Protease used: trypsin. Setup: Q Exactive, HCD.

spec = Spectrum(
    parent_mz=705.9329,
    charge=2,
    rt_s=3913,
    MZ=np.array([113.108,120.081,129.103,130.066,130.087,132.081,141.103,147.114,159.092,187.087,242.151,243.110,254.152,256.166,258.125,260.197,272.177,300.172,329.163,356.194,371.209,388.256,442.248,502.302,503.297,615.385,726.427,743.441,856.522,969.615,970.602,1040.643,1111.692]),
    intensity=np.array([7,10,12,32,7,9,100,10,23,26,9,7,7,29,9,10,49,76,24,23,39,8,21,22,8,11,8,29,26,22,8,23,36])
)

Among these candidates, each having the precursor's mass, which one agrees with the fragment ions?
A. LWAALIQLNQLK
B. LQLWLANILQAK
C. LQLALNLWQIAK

A = LWAALIQLNQLK.

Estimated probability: 0.99
Peak annotations:
  300.172 b2
  272.177 a2
  371.209 b3
  1111.692 y10
  256.166 internal AAL
  743.441 y6
  856.522 y7
  329.163 internal WAA
  1040.643 y9
  356.194 internal QLN
  159.092 imm W
  502.302 y4
  969.615 y8
  442.248 b4
  129.103 y1-H2O
  615.385 y5
  147.114 y1
  260.197 y2
  258.125 internal WA
  242.151 internal IQ
  388.256 y3
  726.427 y6-NH3
  130.087 y1-NH3
  243.110 internal NQ